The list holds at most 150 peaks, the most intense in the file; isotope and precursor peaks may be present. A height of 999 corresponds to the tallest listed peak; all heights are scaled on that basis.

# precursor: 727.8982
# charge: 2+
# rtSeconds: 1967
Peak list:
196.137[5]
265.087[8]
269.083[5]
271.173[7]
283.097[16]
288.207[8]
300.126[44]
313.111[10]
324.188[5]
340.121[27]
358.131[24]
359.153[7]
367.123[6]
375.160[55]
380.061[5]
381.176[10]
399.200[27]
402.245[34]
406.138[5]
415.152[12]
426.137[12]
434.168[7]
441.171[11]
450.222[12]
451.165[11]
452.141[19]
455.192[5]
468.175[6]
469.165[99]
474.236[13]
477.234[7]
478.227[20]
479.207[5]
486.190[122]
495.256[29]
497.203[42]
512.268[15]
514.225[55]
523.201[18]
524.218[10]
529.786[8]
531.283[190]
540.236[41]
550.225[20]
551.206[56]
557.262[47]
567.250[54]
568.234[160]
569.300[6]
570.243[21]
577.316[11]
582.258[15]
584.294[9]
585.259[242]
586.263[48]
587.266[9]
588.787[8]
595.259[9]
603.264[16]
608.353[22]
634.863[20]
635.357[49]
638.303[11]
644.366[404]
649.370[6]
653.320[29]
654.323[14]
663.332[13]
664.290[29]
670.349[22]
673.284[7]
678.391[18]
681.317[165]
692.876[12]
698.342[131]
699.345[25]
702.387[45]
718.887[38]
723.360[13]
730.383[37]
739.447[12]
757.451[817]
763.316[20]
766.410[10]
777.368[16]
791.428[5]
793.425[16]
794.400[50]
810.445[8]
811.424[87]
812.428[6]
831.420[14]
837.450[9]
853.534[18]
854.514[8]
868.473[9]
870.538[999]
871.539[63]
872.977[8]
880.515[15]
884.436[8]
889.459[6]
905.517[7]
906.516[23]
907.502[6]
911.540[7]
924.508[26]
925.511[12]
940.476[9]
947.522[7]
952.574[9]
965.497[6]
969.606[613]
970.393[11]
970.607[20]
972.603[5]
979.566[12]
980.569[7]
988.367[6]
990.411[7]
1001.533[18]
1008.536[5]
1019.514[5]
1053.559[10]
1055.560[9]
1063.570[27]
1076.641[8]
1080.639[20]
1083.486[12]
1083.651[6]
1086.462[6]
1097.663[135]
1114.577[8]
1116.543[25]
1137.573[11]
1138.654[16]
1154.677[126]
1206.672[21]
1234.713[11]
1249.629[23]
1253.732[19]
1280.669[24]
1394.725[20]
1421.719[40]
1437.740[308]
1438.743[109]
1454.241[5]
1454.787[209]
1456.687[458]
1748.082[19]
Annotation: 271.17 y2-NH3; 283.10 b3-H2O; 300.13 internal NGQ; 340.12 b4-H2O; 358.13 b4; 402.25 y3; 415.15 internal DNGQ; 468.18 b5-H2O; 469.17 b5-NH3; 486.19 b5; 531.28 y4; 557.26 a6; 567.25 b6-H2O; 568.23 b6-NH3; 585.26 b6; 586.26 b6 M+1; 587.27 b6 M+2; 634.86 y11++; 644.37 y5; 670.35 a7; 681.32 b7-NH3; 698.34 b7; 699.35 b7 M+1; 718.89 p-H2O++; 739.45 y6-H2O; 757.45 y6; 793.43 b8-H2O; 794.40 b8-NH3; 811.42 b8; 812.43 b8 M+1; 870.54 y7; 871.54 y7 M+1; 924.51 b9; 925.51 b9 M+1; 952.57 y8-NH3; 969.61 y8; 970.61 y8 M+1; 1053.56 b10; 1080.64 y9-NH3; 1097.66 y9; 1154.68 y10; 1280.67 b12; 1454.79 p
Match: ADNGQVILLENLR [0.99]
Modified residues: none; Molecular formula: C62H107N19O21; Calculated mass: 1453.7889 Da; Matched intensity: 68%; Protein match: Phosphoglycerate kinase (PDIGIT_LOCUS637, A0A9W4U2F6); Measured neutral mass: 1453.782 Da; Order not shown by the fragments: A1-D2, N11-L12

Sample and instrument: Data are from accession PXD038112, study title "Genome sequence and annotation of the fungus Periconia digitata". The material is from Periconia digitata. The sample: strain: Y3 (CNCM I-4278); material: mycelium. Proteins were subjected to digestion with trypsin. Data were collected on timsTOF Pro.